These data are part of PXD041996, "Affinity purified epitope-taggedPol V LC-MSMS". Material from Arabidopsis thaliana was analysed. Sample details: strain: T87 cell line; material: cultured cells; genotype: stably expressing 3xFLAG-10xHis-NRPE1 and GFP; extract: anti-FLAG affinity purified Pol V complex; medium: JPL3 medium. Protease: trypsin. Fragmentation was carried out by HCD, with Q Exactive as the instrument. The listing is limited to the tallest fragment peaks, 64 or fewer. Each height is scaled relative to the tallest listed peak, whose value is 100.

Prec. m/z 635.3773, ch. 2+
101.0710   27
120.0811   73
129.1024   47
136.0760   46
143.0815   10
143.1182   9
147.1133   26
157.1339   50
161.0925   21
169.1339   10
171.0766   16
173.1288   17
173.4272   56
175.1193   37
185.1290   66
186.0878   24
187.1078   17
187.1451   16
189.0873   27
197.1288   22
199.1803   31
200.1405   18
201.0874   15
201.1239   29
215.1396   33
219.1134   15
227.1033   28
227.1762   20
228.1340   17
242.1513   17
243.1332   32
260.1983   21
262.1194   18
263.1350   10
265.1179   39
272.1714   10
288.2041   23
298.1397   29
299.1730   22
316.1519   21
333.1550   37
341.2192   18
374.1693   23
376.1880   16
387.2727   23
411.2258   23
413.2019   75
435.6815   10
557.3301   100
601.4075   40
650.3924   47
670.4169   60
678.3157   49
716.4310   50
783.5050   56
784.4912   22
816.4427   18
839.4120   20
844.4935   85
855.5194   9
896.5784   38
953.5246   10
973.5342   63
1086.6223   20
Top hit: STGQLILPEALK
Confidence in the match: secure
Theoretical neutral mass: 1268.7340 Da
Precursor error: +4.8 ppm
Intensity explained: 23%
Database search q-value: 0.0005
Measured neutral mass: 1268.740 Da
Residues the ladder does not order: S1-T2, G3-Q4, P8-A10
Labelled peaks:
101.0710   27 [immonium Q]
120.0811   73 [?]
129.1024   47 [y1-H2O]
136.0760   46 [?]
143.0815   10 [?]
143.1182   9 [?]
147.1133   26 [y1]
157.1339   50 [?]
161.0925   21 [a2]
169.1339   10 [?]
171.0766   16 [b2-H2O]
173.1288   17 [?]
173.4272   56 [?]
175.1193   37 [?]
185.1290   66 [?]
186.0878   24 [?]
187.1078   17 [?]
187.1451   16 [?]
189.0873   27 [b2]
197.1288   22 [?]
199.1803   31 [?]
200.1405   18 [?]
201.0874   15 [?]
201.1239   29 [?]
215.1396   33 [?]
219.1134   15 [?]
227.1033   28 [?]
227.1762   20 [?]
228.1340   17 [?]
242.1513   17 [?]
243.1332   32 [?]
260.1983   21 [y2]
262.1194   18 [?]
263.1350   10 [?]
265.1179   39 [?]
272.1714   10 [?]
288.2041   23 [?]
298.1397   29 [?]
299.1730   22 [?]
316.1519   21 [?]
333.1550   37 [?]
341.2192   18 [?]
374.1693   23 [b4]
376.1880   16 [?]
387.2727   23 [?]
411.2258   23 [?]
413.2019   75 [?]
435.6815   10 [?]
557.3301   100 [y5]
601.4075   40 [?]
650.3924   47 [?]
670.4169   60 [y6]
678.3157   49 [?]
716.4310   50 [?]
783.5050   56 [y7]
784.4912   22 [?]
816.4427   18 [?]
839.4120   20 [?]
844.4935   85 [?]
855.5194   9 [?]
896.5784   38 [y8]
953.5246   10 [?]
973.5342   63 [?]
1086.6223   20 [?]